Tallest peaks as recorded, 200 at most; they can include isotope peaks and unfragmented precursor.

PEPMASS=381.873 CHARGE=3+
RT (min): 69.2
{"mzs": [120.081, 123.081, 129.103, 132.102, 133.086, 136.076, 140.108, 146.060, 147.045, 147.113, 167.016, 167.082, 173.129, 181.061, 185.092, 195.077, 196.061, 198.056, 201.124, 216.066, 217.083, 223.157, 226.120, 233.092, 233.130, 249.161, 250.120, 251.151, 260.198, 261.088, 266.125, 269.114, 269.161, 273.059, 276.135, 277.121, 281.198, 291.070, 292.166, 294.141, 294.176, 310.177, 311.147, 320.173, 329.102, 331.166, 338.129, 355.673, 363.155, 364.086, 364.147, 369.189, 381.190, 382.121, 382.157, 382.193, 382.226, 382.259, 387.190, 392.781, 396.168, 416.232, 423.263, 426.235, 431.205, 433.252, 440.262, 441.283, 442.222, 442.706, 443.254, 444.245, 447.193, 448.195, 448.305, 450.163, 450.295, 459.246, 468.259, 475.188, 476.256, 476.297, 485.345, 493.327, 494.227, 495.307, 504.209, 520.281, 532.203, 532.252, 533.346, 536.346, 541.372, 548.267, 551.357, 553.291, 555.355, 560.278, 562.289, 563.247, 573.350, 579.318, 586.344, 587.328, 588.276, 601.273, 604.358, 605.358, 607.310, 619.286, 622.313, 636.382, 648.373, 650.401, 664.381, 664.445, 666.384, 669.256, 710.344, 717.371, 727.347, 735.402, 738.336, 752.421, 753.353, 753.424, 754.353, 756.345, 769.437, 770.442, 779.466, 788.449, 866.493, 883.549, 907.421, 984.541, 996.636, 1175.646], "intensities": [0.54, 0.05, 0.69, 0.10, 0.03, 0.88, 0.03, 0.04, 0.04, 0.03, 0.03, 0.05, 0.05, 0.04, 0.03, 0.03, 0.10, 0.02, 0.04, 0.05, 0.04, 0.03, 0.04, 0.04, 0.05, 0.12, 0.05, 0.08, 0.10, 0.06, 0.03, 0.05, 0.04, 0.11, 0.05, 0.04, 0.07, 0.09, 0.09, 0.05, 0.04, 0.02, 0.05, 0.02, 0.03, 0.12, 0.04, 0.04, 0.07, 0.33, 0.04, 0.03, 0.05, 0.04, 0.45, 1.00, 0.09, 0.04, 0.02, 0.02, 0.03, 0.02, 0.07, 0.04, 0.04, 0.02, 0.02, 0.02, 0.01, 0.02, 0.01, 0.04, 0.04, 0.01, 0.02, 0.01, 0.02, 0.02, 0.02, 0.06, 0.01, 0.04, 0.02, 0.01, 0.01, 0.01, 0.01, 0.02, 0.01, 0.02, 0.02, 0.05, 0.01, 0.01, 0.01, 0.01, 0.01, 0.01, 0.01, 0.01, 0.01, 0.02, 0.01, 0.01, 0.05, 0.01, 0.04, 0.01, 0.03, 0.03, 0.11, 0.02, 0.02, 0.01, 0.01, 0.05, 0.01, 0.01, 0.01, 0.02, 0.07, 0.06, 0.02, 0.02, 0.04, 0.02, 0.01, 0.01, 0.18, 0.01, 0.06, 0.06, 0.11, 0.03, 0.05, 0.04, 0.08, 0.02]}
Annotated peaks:
* 136.076 = imm. Y
* 866.493 = y(7)
* 260.198 = y(2)
* 132.102 = y(1)
* 423.263 = y(3)
* 779.466 = y(6)
* 261.088 = b(2)-NH3
* 250.120 = a(2)
* 664.445 = y(5)
* 536.346 = y(4)
* 444.245 = internal SDKL
* 442.706 = b(7)++
* 533.346 = internal KLYK
* 520.281 = internal DKLY
* 494.227 = internal YSDK
Matches:
1. NYSDKLYKL, probability 0.99
Modifications: none; Protein: Nebulin (NEB, P20929); Precursor neutral mass: 1142.597 Da

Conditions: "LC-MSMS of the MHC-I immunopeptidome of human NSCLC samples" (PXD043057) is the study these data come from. Taxon: Homo sapiens. These peptides were analyzed without prior protease digestion. Measured on orbitrap.